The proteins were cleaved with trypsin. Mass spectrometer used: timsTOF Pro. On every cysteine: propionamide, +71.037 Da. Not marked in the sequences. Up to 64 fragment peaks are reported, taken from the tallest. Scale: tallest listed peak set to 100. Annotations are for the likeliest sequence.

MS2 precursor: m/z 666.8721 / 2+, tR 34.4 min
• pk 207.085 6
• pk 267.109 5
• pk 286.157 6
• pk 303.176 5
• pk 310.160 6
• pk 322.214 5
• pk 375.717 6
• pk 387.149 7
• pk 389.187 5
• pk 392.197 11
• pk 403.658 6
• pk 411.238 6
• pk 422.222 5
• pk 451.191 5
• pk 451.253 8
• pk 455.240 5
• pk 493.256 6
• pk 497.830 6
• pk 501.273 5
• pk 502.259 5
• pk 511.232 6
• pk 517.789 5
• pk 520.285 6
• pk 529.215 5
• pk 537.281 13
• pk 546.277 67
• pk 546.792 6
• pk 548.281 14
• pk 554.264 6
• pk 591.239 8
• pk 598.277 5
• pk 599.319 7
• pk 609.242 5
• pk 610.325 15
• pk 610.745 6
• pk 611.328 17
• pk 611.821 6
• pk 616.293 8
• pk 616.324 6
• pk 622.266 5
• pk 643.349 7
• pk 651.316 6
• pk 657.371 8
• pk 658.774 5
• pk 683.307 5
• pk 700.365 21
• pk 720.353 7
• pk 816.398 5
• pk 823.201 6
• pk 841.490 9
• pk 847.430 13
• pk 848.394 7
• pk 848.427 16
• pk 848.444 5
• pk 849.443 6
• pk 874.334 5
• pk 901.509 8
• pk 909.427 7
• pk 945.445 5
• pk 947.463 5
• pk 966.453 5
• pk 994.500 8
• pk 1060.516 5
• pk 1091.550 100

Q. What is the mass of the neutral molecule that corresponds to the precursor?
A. M = (m/z − 1.00728) × 2 = 1331.730 Da.

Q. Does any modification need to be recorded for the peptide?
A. None to report.

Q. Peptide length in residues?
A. A total of 11 residues.

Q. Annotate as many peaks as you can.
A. 700.365 = y6+, 847.430 = y7+, 994.500 = y8+, 1091.550 = y9+, 546.277 = y9++, 610.325 = y10++, 537.281 = y9-H2O++, 322.214 = b3-NH3+, 520.285 = b9-H2O++, 392.197 = internal PFF

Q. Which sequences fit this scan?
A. IKPFFHSLSEK
Probability correct: 99%
Close rivals: none found